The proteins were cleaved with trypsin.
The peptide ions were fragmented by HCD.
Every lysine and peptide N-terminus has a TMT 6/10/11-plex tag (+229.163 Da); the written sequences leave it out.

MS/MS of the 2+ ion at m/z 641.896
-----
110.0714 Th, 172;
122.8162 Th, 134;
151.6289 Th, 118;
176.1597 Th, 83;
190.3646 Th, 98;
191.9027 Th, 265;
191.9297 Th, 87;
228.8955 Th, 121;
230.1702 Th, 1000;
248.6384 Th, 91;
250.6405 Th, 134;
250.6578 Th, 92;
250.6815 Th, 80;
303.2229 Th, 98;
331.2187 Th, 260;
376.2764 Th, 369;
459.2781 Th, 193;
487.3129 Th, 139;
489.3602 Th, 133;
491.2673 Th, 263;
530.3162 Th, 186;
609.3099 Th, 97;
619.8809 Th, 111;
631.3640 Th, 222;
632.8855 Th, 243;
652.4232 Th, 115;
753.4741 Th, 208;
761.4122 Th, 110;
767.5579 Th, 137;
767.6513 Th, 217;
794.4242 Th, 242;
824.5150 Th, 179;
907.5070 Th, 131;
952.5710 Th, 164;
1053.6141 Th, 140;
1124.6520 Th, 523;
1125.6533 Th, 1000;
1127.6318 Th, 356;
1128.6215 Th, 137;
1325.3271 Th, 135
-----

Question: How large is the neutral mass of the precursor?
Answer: The m/z less the proton mass (1.00728), all multiplied by 2, is 1281.777 Da.

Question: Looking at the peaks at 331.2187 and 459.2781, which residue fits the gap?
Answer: The residue matching the gap of 128.0594 is glutamine (Q), residue mass 128.0586.

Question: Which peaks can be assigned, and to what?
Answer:
230.17 cleaved tag
376.28 y1
331.22 b1
632.89 precursor-H2O++
794.42 b5
631.36 b4
753.47 y4
459.28 b2
530.32 b3
824.52 y5
952.57 y6
489.36 y2
907.51 b6
652.42 y3
303.22 a1

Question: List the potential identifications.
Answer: TQATYLK
Match probability: 99%
Not ruled out: -

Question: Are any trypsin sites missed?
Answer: The peptide contains none.

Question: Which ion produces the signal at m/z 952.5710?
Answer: Ion y6 is the peak at m/z 952.5710: the last 6 residues (QATYLK), charge 1+.